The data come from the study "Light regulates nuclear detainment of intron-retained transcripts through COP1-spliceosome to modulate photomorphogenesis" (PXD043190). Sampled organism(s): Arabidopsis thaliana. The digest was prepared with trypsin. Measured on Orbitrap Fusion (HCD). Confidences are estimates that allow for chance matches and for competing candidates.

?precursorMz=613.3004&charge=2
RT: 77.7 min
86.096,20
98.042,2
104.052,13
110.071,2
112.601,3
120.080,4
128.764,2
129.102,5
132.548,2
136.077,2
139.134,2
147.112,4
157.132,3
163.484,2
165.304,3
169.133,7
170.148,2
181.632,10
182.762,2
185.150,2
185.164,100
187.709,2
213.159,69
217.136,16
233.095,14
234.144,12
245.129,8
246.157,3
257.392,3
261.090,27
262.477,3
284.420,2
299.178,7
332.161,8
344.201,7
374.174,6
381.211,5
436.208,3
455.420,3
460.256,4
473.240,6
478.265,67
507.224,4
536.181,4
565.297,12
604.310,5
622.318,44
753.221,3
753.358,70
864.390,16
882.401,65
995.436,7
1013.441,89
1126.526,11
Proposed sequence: VLMEMGSPFSK (prob. 0.99)
Precursor mass error: -1.6 ppm | Share of listed intensity explained: 90% | Cleavages seen: 10 of 10 | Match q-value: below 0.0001 | Source protein: Glutamate--glyoxylate aminotransferase 1 (GGAT1, Q9LR30) | Organism: Arabidopsis thaliana | Neutral mass: 1224.586 Da
Peak annotations: 147.11 [y1] | 234.14 [y2] | 381.21 [y3] | 478.27 [y4] | 565.30 [y5] | 622.32 [y6] | 753.36 [y7] | 882.40 [y8] | 1013.44 [y9] | 507.22 [y9²⁺] | 1126.53 [y10] | 213.16 [b2] | 344.20 [b3] | 473.24 [b4] | 129.10 [y1-H2O] | 460.26 [y4-H2O] | 604.31 [y6-H2O] | 864.39 [y8-H2O] | 995.44 [y9-H2O] | 185.16 [a2] | 217.14 [internal LM-CO] | 233.10 [internal ME-CO] | 245.13 [internal LM] | 261.09 [internal ME] | 332.16 [internal SPF] | 374.17 [internal LME] | 86.10 [imm. L/I] | 104.05 [imm. M] | 120.08 [imm. F]